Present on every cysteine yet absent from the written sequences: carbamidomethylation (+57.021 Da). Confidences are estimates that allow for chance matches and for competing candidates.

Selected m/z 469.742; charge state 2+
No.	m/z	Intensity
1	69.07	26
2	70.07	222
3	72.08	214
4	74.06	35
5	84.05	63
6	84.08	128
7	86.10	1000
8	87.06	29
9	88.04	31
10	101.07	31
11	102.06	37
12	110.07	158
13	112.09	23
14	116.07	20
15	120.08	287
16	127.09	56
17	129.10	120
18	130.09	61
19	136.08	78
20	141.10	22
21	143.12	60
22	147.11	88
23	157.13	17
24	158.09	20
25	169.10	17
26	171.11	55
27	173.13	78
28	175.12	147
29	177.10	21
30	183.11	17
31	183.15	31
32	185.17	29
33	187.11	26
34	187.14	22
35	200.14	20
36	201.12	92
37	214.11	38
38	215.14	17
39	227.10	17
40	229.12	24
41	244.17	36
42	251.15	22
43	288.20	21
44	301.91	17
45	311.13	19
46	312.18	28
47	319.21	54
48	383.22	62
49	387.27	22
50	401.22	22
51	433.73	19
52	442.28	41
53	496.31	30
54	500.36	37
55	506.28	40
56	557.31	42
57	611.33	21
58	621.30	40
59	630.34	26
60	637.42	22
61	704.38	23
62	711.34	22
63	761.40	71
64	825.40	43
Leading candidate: IGFDAIM(+15.99)R
How sure: 95%
Explained intensity: 45%; Bond coverage: 5 of 7; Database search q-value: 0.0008; From protein: Protein transport protein Sec24D (SEC24D, O94855); Organism: Homo sapiens; Residues the ladder does not order: A5-M7
Fragment matches:
86.10 imm. L/I
88.04 imm. D
112.09 imm. R-NH3
120.08 imm. F
143.12 a2
158.09 y1-NH3
171.11 b2
175.12 y1
442.28 y4-CH4SO
506.28 y4
557.31 y5-CH4SO
621.30 y5
704.38 y6-CH4SO
761.40 y7-CH4SO
825.40 y7

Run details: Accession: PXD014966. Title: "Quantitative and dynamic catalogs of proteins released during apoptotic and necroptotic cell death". This sample is of Homo sapiens origin. The proteins were cleaved with trypsin. Ions fragmented via HCD.